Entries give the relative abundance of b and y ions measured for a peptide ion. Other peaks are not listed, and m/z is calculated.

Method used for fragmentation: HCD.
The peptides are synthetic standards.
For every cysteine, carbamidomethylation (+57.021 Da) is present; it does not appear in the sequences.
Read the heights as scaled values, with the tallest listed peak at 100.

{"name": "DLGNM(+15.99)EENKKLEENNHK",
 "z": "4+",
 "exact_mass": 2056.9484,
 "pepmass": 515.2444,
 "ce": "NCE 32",
 "mz": [147.113, 229.118, 284.172, 286.140, 385.675, 398.215, 442.217, 506.265, 512.258, 591.613, 610.620, 627.333, 641.300, 648.314, 709.335, 756.376, 770.343, 883.427],
 "intensity": [26, 46, 14, 9, 5, 10, 22, 32, 26, 35, 100, 20, 49, 6, 4, 9, 77, 47],
 "annotation": ["y1", "b2", "y2", "b3", "y6 2+", "y3", "y7 2+", "y8 2+", "y4", "y14 3+", "y15 3+", "y10 2+", "y5", "y16 3+", "b12 2+", "y12 2+", "y6", "y7"]}

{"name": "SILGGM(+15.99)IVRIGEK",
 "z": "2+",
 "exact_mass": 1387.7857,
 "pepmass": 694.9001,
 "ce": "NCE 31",
 "mz": [147.113, 201.123, 276.155, 314.207, 333.177, 446.261, 509.789, 538.300, 594.842, 602.362, 688.370, 701.430, 814.515, 943.539, 961.550, 1018.571, 1075.593, 1188.677, 1242.688],
 "intensity": [38, 59, 3, 9, 7, 9, 6, 40, 100, 16, 4, 14, 10, 5, 4, 13, 45, 25, 7],
 "annotation": ["y1", "b2", "y2", "b3", "y3", "y4", "y9 2+", "y10 2+", "y11 2+", "y5", "b7", "y6", "y7", "b9", "y8", "y9", "y10", "y11", "b12"]}

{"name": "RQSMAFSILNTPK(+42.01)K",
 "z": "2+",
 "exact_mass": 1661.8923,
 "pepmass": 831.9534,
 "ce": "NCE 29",
 "mz": [147.113, 317.218, 414.271, 515.319, 625.322, 629.362, 721.345, 742.446, 808.377, 921.461, 1034.545, 1148.588, 1249.636],
 "intensity": [11, 12, 100, 20, 6, 11, 13, 5, 6, 21, 20, 22, 41],
 "annotation": ["y1", "y2", "y3", "y4", "b11 2+", "y5", "b6", "y6", "b7", "b8", "b9", "b10", "b11"]}

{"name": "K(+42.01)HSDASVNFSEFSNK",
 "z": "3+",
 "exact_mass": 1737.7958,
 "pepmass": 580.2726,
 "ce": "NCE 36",
 "mz": [147.113, 261.156, 291.138, 308.172, 334.654, 348.188, 395.204, 495.256, 510.231, 581.268, 624.299, 668.300, 711.331, 767.368, 858.399, 881.411, 972.442],
 "intensity": [16, 29, 5, 100, 9, 56, 14, 62, 29, 55, 45, 93, 93, 29, 37, 45, 25],
 "annotation": ["y1", "y2", "b5 2+", "b2", "b6 2+", "y3", "b3", "y4", "b4", "b5", "y5", "b6", "y6", "b7", "y7", "b8", "y8"]}

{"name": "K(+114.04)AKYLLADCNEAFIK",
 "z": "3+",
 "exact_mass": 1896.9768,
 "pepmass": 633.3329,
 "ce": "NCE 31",
 "mz": [147.113, 260.197, 314.182, 359.716, 407.265, 416.258, 441.213, 442.277, 478.302, 534.245, 589.305, 605.341, 607.345, 718.425, 721.388, 831.509, 881.419, 902.546, 996.445, 1017.573, 1067.483, 1180.567],
 "intensity": [39, 23, 11, 23, 16, 18, 16, 10, 29, 8, 12, 26, 21, 100, 45, 52, 66, 19, 89, 13, 80, 18],
 "annotation": ["y1", "y2", "b2", "b5 2+", "y3", "b6 2+", "y7 2+", "b3", "y4", "y9 2+", "b9 2+", "b4", "y5", "b5", "y6", "b6", "y7", "b7", "y8", "b8", "y9", "y10"]}